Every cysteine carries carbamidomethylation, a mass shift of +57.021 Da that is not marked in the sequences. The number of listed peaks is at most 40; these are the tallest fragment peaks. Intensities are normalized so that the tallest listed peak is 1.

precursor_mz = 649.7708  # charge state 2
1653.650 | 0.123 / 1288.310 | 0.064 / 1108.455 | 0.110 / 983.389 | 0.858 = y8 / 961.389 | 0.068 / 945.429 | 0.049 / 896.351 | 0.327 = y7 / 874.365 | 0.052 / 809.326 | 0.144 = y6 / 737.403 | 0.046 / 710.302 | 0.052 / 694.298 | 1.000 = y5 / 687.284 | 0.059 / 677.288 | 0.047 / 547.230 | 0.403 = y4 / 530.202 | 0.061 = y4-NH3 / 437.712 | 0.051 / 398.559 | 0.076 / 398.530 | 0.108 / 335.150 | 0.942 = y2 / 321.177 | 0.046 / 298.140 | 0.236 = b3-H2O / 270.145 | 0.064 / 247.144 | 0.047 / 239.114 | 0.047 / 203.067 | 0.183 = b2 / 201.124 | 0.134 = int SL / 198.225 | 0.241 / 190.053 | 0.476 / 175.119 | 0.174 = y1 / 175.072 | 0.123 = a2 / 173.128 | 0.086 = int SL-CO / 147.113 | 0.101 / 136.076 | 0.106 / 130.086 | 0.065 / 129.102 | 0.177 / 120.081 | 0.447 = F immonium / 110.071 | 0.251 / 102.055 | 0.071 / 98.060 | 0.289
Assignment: DSLSSDFPDCR, probability 99%
Error: +2.0 ppm; Matched intensity: 64%; Bonds covered: 8 of 10; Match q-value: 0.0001; Order not shown by the fragments: D1-S2, P8-D9

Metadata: The analysed material came from Schistosoma mansoni. Recorded for this sample: material: esophageal fragment; time: adult, 45 days after mouse infection. Enzyme: trypsin.